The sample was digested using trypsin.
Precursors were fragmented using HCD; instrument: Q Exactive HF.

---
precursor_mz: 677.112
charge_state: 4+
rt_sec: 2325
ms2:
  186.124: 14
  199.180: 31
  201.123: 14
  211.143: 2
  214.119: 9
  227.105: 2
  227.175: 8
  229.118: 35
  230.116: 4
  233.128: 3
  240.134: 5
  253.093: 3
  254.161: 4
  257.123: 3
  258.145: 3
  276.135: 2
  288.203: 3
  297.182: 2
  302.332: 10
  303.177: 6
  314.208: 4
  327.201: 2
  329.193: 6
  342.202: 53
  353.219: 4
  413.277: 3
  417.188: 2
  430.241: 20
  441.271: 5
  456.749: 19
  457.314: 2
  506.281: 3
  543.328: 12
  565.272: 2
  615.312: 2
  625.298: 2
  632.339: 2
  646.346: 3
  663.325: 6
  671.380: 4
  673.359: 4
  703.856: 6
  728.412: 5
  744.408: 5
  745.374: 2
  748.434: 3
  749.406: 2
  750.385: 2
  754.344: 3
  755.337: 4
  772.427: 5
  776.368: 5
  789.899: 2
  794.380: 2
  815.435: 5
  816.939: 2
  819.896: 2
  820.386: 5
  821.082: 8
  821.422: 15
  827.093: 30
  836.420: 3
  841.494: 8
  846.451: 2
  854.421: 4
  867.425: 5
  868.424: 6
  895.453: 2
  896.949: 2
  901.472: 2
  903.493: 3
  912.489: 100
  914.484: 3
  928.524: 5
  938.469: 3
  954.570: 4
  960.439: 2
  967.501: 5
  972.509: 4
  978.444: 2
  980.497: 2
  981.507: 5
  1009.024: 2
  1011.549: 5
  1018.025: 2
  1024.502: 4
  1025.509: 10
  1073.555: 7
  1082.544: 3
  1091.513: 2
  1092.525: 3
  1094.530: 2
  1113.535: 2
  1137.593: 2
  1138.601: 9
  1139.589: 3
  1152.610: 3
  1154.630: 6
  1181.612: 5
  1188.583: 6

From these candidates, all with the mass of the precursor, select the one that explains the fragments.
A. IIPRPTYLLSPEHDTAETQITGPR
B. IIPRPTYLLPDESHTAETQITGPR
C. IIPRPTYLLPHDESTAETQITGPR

A, IIPRPTYLLSPEHDTAETQITGPR.

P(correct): 0.99
Peak annotations:
199.18: a2
227.18: b2
254.16: y2-H2O
314.21: LLS internal
329.19: y3
430.24: y4
543.33: y5
663.33: y12^2+
671.38: y6
728.41: PRPTYL internal
772.43: y7
776.37: y14^2+
816.94: b14^2+
819.90: y15^2+
827.09: y22^3+
841.49: b7
867.43: y16-H2O^2+
901.47: y8
954.57: b8
967.50: b17^2+
972.51: y9
1009.02: b18-H2O^2+
1018.03: b18^2+
1073.56: y10
1113.54: y20^2+
1138.60: b20^2+
1188.58: y11
Likely also present: DLLVPAAGAQELR/2 at m/z 676.88, with b2 229.12, y2 288.20, b3 342.20, b4 441.27, y6 673.36, y8 815.44, y9 912.49, y10 1011.55